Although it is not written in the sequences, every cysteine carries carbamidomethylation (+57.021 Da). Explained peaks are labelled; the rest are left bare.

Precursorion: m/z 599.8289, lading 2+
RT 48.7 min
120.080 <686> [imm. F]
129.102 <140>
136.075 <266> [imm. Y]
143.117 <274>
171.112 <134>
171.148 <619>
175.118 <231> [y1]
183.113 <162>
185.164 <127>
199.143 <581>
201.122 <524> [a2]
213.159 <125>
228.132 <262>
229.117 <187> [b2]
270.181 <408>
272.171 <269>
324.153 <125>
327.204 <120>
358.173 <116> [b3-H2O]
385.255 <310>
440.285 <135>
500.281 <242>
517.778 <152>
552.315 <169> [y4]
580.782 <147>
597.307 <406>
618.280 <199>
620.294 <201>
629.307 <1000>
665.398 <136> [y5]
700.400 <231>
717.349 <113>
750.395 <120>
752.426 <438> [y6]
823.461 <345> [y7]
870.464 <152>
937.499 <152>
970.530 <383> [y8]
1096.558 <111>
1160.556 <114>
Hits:
1. EVFASLYTLR, 0.99
Modified residues: none
Monoisotopic mass: 1197.6394 Da
Share of listed intensity explained: 33%
Backbone bonds with an ion: 6 of 9
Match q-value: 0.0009
Source protein: C2H2-type domain-containing protein (ztf-18, B9ZSG9)
Residues: 126-135
Protein's organism: Caenorhabditis elegans
Residues the ladder does not order: E1-V2, Y7-L9

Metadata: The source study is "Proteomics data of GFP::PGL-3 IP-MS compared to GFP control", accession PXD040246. Species: Caenorhabditis elegans. The sample was digested using trypsin. The peptide ions were fragmented by HCD; the mass spectrometer was Orbitrap Exploris 480.